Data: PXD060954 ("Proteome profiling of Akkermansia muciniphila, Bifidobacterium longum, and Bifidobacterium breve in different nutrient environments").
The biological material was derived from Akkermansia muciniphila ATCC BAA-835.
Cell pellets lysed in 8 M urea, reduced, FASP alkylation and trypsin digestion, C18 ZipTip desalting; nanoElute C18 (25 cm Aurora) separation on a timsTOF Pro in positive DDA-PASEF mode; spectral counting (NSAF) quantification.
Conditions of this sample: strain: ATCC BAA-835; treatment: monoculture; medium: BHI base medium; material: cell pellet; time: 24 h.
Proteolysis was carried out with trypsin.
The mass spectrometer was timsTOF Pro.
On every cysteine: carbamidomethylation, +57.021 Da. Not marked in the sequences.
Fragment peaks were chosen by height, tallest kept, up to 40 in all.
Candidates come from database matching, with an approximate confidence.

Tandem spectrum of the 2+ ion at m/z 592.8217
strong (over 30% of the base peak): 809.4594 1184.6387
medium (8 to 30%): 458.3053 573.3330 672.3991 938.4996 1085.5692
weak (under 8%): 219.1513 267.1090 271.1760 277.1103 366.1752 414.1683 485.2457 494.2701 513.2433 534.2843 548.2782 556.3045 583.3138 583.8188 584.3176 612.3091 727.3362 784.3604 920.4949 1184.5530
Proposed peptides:
* VFEHVDGILR	secure
Elemental formula: C54H85N15O15; Calculated monoisotopic mass: 1183.6350 Da; Explained intensity: 96%; Backbone bonds with an ion: 7 of 9; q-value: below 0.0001; From protein: tRNA-2-methylthio-N(6)-dimethylallyladenosine synthase (miaB, B2UQE7); Residues: 109-118; Measured neutral mass: 1183.629 Da; Order not fixed by the main ion series: I8-R10
Peak annotations:
| m/z | ion |
|---|---|
| 267.1090 | EH internal |
| 271.1760 | y2-NH3 |
| 366.1752 | EHV internal |
| 458.3053 | y4 |
| 485.2457 | a4 |
| 513.2433 | b4 |
| 534.2843 | y9-H2O++ |
| 556.3045 | y5-NH3 |
| 573.3330 | y5 |
| 583.8188 | precursor-H2O++ |
| 584.3176 | a5 |
| 612.3091 | b5 |
| 672.3991 | y6 |
| 727.3362 | b6 |
| 784.3604 | b7 |
| 809.4594 | y7 |
| 920.4949 | y8-H2O |
| 938.4996 | y8 |
| 1085.5692 | y9 |
| 1184.6387 | precursor |